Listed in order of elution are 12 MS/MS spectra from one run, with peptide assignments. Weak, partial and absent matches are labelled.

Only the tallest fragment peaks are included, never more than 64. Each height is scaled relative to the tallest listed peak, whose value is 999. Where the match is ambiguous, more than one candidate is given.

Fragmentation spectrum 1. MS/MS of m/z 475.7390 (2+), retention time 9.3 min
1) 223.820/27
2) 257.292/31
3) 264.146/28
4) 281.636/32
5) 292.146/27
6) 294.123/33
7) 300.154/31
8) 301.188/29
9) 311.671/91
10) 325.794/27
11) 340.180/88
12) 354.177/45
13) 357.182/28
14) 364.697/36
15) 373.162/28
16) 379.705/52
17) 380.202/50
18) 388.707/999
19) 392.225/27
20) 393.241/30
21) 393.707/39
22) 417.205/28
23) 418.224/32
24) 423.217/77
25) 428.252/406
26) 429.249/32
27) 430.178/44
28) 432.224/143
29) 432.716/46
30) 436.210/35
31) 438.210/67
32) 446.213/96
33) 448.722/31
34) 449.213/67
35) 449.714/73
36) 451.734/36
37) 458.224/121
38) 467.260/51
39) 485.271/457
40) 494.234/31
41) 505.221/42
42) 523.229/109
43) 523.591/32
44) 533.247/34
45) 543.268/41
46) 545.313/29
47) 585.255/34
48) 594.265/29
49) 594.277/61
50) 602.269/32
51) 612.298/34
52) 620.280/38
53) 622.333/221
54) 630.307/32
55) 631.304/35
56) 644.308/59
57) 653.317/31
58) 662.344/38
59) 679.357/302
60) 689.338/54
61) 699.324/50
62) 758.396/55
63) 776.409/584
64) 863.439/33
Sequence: SSPGHGPPSK
Match confidence: 0.99
Protein match: Glucagon receptor (GCGR, P47871) | Peptide ends: one end was not made by the enzyme
Annotated peaks:
m/z 311.671: y6++
m/z 340.180: y7++
m/z 379.705: y8-H2O++
m/z 388.707: y8++
m/z 423.217: y9-H2O++
m/z 428.252: y4
m/z 432.224: y9++
m/z 446.213: int PGHGP
m/z 467.260: y5-H2O
m/z 485.271: y5
m/z 505.221: b6-H2O
m/z 523.229: b6
m/z 543.268: int PGHGPP
m/z 602.269: b7-H2O
m/z 620.280: b7
m/z 622.333: y6
m/z 679.357: y7
m/z 699.324: b8-H2O
m/z 758.396: y8-H2O
m/z 776.409: y8
m/z 863.439: y9

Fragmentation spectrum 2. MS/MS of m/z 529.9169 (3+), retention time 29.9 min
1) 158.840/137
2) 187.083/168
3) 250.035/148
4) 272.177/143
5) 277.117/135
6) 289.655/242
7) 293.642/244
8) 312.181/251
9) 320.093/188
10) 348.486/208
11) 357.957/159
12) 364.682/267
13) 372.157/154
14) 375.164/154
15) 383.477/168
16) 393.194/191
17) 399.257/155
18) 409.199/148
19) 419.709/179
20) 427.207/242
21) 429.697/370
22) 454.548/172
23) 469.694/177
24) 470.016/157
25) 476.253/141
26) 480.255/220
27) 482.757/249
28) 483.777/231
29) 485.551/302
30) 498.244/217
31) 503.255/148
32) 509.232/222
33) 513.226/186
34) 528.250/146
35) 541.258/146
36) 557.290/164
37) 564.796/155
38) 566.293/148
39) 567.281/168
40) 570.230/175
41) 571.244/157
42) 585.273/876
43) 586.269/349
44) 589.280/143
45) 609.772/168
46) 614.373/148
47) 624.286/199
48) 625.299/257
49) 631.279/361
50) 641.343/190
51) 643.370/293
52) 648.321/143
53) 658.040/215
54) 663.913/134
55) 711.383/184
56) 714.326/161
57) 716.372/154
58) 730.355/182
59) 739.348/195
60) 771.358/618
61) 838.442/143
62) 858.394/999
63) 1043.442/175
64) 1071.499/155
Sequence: [+57.0215]-AQIM[+15.9949]NVSWSADHR
Match confidence: 0.75
Annotated peaks:
m/z 312.181: y2
m/z 409.199: y3-H2O
m/z 427.207: y3
m/z 429.697: y7++
m/z 498.244: y4
m/z 585.273: y5
m/z 609.772: y10++
m/z 631.279: b5
m/z 730.355: b6
m/z 771.358: y6
m/z 858.394: y7
m/z 1071.499: y9

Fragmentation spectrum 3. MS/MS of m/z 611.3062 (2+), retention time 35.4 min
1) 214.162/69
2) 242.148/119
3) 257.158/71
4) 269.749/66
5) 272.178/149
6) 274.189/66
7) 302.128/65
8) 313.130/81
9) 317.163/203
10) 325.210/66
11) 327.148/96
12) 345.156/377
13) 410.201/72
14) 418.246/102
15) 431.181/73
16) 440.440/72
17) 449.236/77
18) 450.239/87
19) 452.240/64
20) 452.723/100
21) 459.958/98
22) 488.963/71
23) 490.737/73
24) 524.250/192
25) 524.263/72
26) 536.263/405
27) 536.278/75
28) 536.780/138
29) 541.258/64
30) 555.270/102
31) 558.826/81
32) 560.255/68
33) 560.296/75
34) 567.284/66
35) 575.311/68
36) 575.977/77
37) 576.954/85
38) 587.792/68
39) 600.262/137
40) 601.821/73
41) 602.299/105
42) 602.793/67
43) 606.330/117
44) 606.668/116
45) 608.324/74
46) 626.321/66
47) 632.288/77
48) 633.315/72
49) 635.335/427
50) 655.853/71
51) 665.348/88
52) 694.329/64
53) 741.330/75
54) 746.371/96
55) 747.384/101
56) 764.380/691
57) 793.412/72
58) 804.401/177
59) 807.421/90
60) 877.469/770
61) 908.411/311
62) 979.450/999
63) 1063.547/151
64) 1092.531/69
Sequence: [+57.0215]-TWIEVSGSSAK
Match confidence: 0.85
Annotated peaks:
m/z 317.163: a2
m/z 327.148: b2-H2O
m/z 345.156: b2
m/z 449.236: y5
m/z 536.263: y6
m/z 602.299: precursor-H2O++
m/z 602.793: precursor-NH3++
m/z 635.335: y7
m/z 746.371: y8-H2O
m/z 764.380: y8
m/z 877.469: y9
m/z 1063.547: y10

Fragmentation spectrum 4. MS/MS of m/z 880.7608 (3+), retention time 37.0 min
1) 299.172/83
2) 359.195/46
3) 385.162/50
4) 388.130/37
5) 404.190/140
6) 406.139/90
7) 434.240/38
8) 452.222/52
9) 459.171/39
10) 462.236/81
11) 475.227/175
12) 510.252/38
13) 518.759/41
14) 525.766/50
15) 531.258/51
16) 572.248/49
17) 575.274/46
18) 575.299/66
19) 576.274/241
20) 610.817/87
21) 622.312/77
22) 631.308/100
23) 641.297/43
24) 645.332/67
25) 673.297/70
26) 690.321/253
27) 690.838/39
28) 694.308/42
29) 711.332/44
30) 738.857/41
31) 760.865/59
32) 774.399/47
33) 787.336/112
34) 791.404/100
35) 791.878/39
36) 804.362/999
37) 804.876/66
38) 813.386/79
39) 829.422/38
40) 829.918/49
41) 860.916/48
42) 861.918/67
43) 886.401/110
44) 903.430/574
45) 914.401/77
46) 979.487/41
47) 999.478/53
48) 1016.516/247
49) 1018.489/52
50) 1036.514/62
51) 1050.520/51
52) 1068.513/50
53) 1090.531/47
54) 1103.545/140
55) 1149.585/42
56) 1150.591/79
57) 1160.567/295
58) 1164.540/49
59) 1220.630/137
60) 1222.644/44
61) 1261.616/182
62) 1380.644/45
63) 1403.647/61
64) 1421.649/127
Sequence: none found

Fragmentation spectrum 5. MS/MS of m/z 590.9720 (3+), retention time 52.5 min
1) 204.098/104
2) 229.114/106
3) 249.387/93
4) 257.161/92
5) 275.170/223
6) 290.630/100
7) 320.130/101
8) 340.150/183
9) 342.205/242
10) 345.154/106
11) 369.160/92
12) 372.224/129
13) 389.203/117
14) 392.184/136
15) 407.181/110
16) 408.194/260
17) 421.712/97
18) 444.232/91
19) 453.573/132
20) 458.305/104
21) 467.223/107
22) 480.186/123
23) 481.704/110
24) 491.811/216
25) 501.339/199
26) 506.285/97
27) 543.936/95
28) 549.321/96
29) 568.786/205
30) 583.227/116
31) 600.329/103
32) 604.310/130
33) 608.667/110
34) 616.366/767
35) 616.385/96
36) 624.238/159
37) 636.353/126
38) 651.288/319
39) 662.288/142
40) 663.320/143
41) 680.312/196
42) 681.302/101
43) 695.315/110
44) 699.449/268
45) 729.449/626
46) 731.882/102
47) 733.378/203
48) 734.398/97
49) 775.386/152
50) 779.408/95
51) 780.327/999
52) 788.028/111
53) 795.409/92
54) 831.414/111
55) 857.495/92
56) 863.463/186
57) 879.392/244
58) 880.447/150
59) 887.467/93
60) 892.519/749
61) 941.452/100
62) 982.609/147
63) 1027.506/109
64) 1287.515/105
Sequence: [+57.0215]-VHGGDGAEVYIDLLQK
Match confidence: 0.60
Alternative assignments: VH[+57.0215]GGDGAEVYIDLLQK (0.05)
The site of the modification is ambiguous.
Annotated peaks, assuming the first:
m/z 257.161: y2-H2O
m/z 275.170: y2
m/z 290.630: b6++
m/z 392.184: int EVY
m/z 408.194: b4
m/z 501.339: y4
m/z 616.366: y5
m/z 651.288: b7
m/z 729.449: y6
m/z 780.327: b8
m/z 879.392: b9
m/z 892.519: y7

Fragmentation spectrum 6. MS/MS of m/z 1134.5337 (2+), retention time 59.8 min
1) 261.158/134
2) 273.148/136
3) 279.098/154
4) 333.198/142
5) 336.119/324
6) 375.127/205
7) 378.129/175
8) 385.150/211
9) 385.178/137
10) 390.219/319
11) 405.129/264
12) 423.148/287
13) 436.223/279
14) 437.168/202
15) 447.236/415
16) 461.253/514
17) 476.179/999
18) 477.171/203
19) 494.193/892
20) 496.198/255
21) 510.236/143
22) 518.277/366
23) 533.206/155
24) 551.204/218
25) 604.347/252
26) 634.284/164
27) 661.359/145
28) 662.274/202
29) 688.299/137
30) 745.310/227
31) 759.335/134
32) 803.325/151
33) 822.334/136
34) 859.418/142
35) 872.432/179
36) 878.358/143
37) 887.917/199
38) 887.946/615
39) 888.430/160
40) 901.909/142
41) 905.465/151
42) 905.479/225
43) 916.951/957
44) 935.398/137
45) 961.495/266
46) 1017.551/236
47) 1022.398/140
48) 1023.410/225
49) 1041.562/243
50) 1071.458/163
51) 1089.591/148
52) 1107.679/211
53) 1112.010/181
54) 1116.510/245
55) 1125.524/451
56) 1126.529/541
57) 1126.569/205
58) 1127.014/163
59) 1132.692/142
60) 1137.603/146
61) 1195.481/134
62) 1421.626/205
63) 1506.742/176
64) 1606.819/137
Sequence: YDSAPATDGSGTALGWTVAWKN
Match confidence: 0.90
Protein match: Streptavidin (P22629) | Peptide ends: one end was not made by the enzyme
Annotated peaks:
m/z 261.158: y2
m/z 279.098: b2
m/z 437.168: b4
m/z 447.236: y3
m/z 518.277: y4
m/z 688.299: b7-H2O
m/z 803.325: b8-H2O
m/z 859.418: y17-NH3++
m/z 878.358: b9
m/z 961.495: y8
m/z 1022.398: b11
m/z 1125.524: precursor-H2O++

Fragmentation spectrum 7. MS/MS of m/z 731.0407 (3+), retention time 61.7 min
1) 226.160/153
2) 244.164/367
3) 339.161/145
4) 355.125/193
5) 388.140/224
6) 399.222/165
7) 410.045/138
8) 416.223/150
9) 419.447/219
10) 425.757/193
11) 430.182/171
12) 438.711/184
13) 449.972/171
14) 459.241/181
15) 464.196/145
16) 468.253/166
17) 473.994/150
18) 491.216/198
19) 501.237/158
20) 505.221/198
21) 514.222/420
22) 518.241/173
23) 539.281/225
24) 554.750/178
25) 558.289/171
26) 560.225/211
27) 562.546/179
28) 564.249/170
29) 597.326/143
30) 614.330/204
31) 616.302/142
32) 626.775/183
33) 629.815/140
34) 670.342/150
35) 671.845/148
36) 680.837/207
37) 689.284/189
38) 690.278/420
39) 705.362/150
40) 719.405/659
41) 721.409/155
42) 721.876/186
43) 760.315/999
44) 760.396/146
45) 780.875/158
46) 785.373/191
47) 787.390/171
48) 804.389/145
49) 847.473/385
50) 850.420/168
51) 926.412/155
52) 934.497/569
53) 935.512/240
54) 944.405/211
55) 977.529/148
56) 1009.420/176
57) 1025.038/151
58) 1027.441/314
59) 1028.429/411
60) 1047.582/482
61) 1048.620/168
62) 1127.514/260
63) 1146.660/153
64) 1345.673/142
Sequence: [+57.0215]-FPEEEAPSTVLSQNLFTPK
Match confidence: 0.70
Annotated peaks:
m/z 244.164: y2
m/z 459.241: y8-NH3++
m/z 560.225: b4
m/z 689.284: b5
m/z 719.405: y6
m/z 760.315: b6
m/z 847.473: y7
m/z 934.497: y8
m/z 944.405: b8
m/z 1027.441: b9-H2O
m/z 1047.582: y9
m/z 1146.660: y10

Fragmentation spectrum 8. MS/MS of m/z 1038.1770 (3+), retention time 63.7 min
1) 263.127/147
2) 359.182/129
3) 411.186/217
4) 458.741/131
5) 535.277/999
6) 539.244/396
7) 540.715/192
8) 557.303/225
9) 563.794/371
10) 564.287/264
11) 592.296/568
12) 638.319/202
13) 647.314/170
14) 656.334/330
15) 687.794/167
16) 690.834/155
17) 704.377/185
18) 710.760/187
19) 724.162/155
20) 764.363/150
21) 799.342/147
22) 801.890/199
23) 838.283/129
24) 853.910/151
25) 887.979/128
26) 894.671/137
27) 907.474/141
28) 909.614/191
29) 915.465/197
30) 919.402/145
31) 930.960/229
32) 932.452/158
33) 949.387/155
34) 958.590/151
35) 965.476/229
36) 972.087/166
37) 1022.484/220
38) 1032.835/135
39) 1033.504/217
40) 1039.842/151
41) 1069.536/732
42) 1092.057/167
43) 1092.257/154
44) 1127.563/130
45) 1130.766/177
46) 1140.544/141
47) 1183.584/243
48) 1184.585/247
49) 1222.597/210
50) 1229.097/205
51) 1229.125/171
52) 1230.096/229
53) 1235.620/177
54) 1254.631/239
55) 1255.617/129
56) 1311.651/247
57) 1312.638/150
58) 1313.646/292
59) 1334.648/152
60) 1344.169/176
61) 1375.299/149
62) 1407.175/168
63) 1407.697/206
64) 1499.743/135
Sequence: ELE[+57.0215]QVC[+57.0215]NPIISGLYQGAGGPGPGGFGAQGPK
Match confidence: 0.10
Alternative assignments: [+57.0215]-ELEQVC[+57.0215]NPIISGLYQGAGGPGPGGFGAQGPK (0.10); E[+57.0215]LEQVC[+57.0215]NPIISGLYQGAGGPGPGGFGAQGPK (0.10)
The site of the modification is ambiguous.
Annotated peaks, assuming the first:
m/z 411.186: b3-H2O
m/z 535.277: y12++
m/z 539.244: b4-H2O
m/z 557.303: y6
m/z 563.794: y13++
m/z 592.296: y14++
m/z 638.319: b5-H2O
m/z 656.334: b5
m/z 704.377: y7
m/z 799.342: b6-NH3
m/z 801.890: y18++
m/z 915.465: y10
m/z 1069.536: y12
m/z 1092.057: y24++
m/z 1140.544: b9
m/z 1183.584: y14
m/z 1184.585: y14 13C
m/z 1229.097: y26++
m/z 1235.620: b10-H2O
m/z 1254.631: y15
m/z 1311.651: y16

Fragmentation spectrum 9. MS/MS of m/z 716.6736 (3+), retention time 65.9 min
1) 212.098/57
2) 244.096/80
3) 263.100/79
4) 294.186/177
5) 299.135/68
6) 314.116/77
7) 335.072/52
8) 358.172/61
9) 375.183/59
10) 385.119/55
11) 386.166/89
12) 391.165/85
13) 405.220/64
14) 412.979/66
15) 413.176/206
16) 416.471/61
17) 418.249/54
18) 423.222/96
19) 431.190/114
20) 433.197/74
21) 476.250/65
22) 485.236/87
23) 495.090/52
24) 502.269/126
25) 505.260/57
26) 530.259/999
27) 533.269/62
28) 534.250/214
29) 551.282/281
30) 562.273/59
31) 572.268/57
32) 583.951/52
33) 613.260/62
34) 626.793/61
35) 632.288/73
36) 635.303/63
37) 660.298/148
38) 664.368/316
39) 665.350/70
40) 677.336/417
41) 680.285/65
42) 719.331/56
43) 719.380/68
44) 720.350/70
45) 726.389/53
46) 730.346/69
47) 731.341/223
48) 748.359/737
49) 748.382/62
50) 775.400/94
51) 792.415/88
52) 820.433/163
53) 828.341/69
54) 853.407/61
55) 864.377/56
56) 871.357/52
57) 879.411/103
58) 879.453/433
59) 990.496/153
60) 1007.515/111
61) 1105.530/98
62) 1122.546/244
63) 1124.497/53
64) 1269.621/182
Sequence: [+57.0215]-ATSNVFAMFDQSQIQEFK
Match confidence: 0.75
Annotated peaks:
m/z 294.186: y2
m/z 299.135: b3-H2O
m/z 391.165: int FDQ
m/z 405.220: y3-H2O
m/z 413.176: b4-H2O
m/z 423.222: y3
m/z 431.190: b4
m/z 530.259: b5
m/z 533.269: y4-H2O
m/z 534.250: y4-NH3
m/z 551.282: y4
m/z 626.793: y10-NH3++
m/z 635.303: y10++
m/z 660.298: b6-NH3
m/z 664.368: y5
m/z 677.336: b6
m/z 730.346: b7-H2O
m/z 731.341: b7-NH3
m/z 748.359: b7
m/z 775.400: y6-NH3
m/z 792.415: y6
m/z 879.411: b8
m/z 879.453: y7
m/z 990.496: y8-NH3
m/z 1007.515: y8
m/z 1105.530: y9-NH3
m/z 1122.546: y9
m/z 1269.621: y10

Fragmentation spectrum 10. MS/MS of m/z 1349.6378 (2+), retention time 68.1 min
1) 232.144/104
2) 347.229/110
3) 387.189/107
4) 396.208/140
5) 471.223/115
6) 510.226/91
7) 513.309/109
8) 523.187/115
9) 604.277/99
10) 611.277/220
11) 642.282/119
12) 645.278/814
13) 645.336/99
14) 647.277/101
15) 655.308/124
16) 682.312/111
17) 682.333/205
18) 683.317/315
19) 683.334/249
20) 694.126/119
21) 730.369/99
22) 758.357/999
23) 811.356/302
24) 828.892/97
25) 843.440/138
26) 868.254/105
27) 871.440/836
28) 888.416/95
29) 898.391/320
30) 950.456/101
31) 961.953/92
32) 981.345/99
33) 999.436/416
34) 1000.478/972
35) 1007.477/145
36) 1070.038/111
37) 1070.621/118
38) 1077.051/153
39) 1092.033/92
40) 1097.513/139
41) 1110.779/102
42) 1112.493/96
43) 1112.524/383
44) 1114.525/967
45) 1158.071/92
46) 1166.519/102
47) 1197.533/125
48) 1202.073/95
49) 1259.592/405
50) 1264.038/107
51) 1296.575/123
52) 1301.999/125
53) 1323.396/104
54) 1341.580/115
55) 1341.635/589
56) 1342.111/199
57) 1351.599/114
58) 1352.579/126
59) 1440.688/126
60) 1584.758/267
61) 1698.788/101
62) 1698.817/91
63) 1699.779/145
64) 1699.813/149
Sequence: [+57.0215]-LSEEEILENPDLFLTSEATDYGR
Match confidence: 0.75
Annotated peaks:
m/z 232.144: y2
m/z 387.189: b3
m/z 510.226: y4
m/z 611.277: y5
m/z 645.278: b5
m/z 682.312: y6
m/z 758.357: b6
m/z 811.356: y7
m/z 843.440: a7
m/z 871.440: b7
m/z 898.391: y8
m/z 961.953: y17-H2O++
m/z 999.436: y9
m/z 1000.478: b8
m/z 1092.033: y19++
m/z 1097.513: b9-NH3
m/z 1112.524: y10
m/z 1114.525: b9
m/z 1259.592: y11
m/z 1584.758: y14
m/z 1698.788: y15
m/z 1699.779: y15 13C
m/z 1699.813: b14

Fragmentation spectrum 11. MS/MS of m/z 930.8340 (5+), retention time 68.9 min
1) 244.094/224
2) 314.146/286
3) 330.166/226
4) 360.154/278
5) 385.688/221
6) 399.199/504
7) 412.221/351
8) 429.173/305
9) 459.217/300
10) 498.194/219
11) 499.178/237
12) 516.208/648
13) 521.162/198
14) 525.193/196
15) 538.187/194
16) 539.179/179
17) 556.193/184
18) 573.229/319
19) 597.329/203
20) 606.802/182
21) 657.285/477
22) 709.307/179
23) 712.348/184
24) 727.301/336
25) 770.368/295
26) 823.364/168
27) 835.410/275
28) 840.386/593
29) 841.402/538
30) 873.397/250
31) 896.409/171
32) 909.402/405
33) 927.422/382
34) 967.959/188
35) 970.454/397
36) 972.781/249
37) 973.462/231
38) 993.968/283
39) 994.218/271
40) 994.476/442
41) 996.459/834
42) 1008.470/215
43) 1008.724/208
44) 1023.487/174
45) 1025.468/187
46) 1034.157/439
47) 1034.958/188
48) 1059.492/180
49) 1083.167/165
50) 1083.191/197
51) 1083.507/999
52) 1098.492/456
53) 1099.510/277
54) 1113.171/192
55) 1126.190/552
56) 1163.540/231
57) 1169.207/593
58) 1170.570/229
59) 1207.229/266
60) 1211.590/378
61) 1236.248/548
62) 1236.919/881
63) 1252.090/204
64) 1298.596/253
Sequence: unidentified

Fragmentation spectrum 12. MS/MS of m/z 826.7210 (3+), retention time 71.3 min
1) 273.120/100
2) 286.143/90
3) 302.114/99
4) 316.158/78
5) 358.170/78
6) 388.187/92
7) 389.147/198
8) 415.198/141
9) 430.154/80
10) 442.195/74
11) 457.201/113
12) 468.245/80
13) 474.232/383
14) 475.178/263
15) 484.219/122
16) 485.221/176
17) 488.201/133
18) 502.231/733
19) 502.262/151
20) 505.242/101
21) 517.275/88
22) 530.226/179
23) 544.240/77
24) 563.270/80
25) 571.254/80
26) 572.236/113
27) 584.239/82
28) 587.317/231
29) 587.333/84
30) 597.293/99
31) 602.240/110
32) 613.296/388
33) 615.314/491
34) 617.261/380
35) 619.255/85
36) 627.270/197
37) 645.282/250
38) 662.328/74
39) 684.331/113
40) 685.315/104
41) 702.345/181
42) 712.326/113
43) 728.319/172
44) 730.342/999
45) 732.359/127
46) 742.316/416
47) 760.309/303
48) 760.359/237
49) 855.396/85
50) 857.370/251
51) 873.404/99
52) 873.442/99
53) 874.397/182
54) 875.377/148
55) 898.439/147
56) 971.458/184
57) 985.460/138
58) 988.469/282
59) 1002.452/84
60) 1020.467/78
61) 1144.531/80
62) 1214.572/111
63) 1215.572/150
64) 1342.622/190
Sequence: EN[+0.9840]SEYFFRVFAENQAGLSDPR at M+1
Match confidence: 0.20
Alternative assignments: ENSEYFFRVFAEN[+0.9840]QAGLSDPR at M+1 (0.10); DRHEFRFPEEEFDGHQFQK (0.05)
Annotated peaks, assuming the first:
m/z 457.201: y4-NH3
m/z 474.232: y4
m/z 587.317: y5
m/z 702.345: y13++
m/z 1002.452: b17++

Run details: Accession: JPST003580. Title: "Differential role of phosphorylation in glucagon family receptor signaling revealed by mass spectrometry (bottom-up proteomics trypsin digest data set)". The sample material stems from Homo sapiens. FreeStyle 293-F lysates; anti-FLAG (or streptavidin) enrichment on AssayMap Bravo; reduction, alkylation, trypsin/Lys-C digest; nanoElute C18 80 min gradient on timsTOF Pro, DDA-PASEF and DIA-PASEF; Mascot search and Skyline quantification. The sample: strain: FreeStyle 293-F; material: cells; treatment: glucagon (1-29); dose: 1 µM; time: 10 min. The digest was prepared with trypsin.